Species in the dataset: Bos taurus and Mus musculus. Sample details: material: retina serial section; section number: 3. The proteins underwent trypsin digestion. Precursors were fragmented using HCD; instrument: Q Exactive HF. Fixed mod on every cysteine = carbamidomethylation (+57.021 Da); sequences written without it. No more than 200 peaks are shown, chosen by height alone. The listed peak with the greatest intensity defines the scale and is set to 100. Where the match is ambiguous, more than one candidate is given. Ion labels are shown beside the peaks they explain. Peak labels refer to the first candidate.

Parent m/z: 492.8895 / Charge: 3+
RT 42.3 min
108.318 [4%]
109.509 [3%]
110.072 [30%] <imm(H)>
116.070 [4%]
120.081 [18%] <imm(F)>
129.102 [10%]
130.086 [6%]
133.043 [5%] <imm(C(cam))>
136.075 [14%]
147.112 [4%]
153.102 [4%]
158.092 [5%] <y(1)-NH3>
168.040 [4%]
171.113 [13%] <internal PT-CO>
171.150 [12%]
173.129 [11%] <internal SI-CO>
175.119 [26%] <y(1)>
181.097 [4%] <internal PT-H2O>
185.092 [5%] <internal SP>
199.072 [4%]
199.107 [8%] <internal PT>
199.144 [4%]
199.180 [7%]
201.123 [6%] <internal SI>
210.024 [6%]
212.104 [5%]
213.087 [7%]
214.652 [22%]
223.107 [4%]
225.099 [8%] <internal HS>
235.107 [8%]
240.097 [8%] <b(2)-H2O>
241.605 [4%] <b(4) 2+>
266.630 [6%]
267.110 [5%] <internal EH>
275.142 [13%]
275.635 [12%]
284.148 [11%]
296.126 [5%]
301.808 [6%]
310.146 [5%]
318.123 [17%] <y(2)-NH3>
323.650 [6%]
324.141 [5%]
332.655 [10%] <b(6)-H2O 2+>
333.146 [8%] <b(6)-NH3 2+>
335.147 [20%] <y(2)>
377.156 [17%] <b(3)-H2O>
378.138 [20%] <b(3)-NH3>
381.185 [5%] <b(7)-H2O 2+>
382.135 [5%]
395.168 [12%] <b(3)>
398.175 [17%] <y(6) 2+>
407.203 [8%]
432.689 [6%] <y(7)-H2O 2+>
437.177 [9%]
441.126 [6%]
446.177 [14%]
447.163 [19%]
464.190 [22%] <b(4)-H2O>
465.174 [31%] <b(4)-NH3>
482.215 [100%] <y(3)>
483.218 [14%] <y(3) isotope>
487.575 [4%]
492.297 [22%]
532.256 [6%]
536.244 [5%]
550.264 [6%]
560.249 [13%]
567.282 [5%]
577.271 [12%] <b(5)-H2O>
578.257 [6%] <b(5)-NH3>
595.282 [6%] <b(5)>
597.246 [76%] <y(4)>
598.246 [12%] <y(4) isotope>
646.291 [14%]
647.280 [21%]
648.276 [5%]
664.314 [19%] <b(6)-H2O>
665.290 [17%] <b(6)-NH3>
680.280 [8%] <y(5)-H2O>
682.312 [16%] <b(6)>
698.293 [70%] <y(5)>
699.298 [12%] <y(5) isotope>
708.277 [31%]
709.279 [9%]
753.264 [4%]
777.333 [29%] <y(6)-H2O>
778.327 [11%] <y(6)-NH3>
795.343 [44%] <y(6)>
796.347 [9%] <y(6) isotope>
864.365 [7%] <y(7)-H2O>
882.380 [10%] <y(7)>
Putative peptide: QEHSISPTDFCR
Certainty: 0.99
Modified residues: only the fixed ones
Molecular formula: C61H93N19O22S
Error: +0.2 ppm
Cleavages seen: 9 of 11
From protein: Mitochondrial Rho GTPase 1 (Rhot1, Q8BG51)
Location: 549-560
Organism: Mus musculus
Order not shown by the fragments: Q1-H3